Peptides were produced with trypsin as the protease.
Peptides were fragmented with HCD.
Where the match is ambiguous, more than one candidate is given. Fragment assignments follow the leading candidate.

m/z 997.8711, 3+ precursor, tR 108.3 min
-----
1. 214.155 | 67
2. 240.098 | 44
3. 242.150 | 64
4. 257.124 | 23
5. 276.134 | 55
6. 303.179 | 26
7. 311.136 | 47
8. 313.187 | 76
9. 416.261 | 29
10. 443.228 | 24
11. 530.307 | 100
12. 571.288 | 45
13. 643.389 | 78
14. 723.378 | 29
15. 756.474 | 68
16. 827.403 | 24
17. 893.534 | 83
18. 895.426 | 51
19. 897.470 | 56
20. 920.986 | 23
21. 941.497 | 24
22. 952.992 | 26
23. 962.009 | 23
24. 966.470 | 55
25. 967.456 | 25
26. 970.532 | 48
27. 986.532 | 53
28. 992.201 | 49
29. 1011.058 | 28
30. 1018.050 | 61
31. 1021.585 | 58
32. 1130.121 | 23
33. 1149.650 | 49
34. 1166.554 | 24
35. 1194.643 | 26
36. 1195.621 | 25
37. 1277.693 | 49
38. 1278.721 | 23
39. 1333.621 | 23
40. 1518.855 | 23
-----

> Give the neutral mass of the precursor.
2990.591 Da. Working: subtract the proton mass 1.00728 from the m/z, then multiply by 3.

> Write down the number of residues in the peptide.
Residue count: 24.

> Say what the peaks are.
530.307 y4, 893.534 y7, 643.389 y5, 313.187 b3, 756.474 y6, 214.155 a2, 242.150 b2, 1018.050 y16^2+, 1021.585 y8, 897.470 y14^2+, 276.134 FQ internal, 992.201 prec-NH3^3+, 1277.693 y10, 1149.650 y9, 571.288 b5-NH3, 416.261 y3, 952.992 y15-NH3^2+, 303.179 y2, 443.228 b4-NH3, 827.403 b7-NH3, 1518.855 y12, 257.124 QQ internal, 1130.121 y18-NH3^2+

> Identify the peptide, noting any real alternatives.
QLAFQQQLLQM[Oxidation]QQLQQQHLLNLQR - secure, 99%